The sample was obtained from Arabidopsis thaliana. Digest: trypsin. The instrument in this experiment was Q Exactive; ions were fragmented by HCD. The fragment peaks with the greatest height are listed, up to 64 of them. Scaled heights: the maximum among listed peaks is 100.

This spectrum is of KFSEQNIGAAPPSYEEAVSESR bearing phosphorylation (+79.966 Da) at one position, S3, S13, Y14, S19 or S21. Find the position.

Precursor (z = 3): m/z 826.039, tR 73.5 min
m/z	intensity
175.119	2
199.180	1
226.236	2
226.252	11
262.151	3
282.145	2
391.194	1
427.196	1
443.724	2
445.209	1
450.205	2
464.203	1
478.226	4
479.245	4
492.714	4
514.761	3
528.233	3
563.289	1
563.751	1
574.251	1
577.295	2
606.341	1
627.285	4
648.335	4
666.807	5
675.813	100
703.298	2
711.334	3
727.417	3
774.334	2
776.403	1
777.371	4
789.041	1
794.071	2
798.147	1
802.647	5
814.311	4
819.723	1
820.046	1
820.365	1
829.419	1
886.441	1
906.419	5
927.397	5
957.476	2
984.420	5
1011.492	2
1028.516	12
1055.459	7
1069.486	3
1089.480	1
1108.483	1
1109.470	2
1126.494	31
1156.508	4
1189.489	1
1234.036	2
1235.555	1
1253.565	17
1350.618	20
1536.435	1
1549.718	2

KFS(+79.97)EQNIGAAPPSYEEAVSESR, with S3 as the site. Take y12^2+ at 675.813, b10 at 1126.494 and y12 at 1350.618: this evidence fits S3 and not S13. y12^2+ at 675.813, b10 at 1126.494 and y12 at 1350.618 can be explained by S3 but not by Y14. The signal assigned to y12^2+ at 675.813, b10 at 1126.494 and y12 at 1350.618 is compatible with S3 and not with S19.

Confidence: 0.99
What each peak is: y1 = 175.119, y2 = 262.151, internal PPS = 282.145, y3 = 391.194, b8-H3PO4^2+ = 443.724, internal PPSY = 445.209, b7^2+ = 464.203, y4 = 478.226, b9-H3PO4^2+ = 479.245, b8^2+ = 492.714, b10-H3PO4^2+ = 514.761, b9^2+ = 528.233, b11-H3PO4^2+ = 563.289, b10^2+ = 563.751, internal PPSYE = 574.251, y5 = 577.295, y11^2+ = 627.285, y6 = 648.335, y12-H2O^2+ = 666.807, y12^2+ = 675.813, internal PPSYEE = 703.298, y13^2+ = 711.334, y7 = 777.371, b6 = 814.311, parent-NH3^3+ = 820.365, b7-H3PO4 = 829.419, b8-H3PO4 = 886.441, y8 = 906.419, b7 = 927.397, b9-H3PO4 = 957.476, b8 = 984.420, b10-H3PO4 = 1028.516, b9 = 1055.459, y9 = 1069.486, b10-H2O = 1108.483, b10-NH3 = 1109.470, b10 = 1126.494, y10 = 1156.508, y11-H2O = 1235.555, y11 = 1253.565, y12 = 1350.618, y15 = 1549.718